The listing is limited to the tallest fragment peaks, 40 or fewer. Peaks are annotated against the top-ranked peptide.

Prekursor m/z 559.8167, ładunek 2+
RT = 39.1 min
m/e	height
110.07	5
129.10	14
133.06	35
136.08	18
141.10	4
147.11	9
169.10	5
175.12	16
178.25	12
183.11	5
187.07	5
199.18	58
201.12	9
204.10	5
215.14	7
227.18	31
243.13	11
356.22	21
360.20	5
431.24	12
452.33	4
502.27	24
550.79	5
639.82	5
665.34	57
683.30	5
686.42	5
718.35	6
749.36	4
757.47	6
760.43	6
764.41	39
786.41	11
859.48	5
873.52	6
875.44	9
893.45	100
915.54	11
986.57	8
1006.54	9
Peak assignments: 133.06 (y1+ +N), 204.10 (y2+ +A), 452.33 (b4+), 686.42 (b6+ +YA), 757.47 (b7+ +A), 915.54 (b9+ +TG), 986.57 (b10+ +A), 187.07 (y2-NH3+), 136.08 (immonium Y)
Best hit: KPLLYAATGAN (confidence 0.99)
Calculated monoisotopic mass: 1117.6132 Da
Precursor error: +5.1 ppm
Intensity explained: 16%
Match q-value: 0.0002
Specificity: one end was not made by the enzyme

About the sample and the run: This one is from Moorella thermoacetica ATCC 39073. Sample details: strain: ATCC 39073. The sample was digested using trypsin. Instrument used: Orbitrap Fusion Lumos. Fragmentation used: HCD.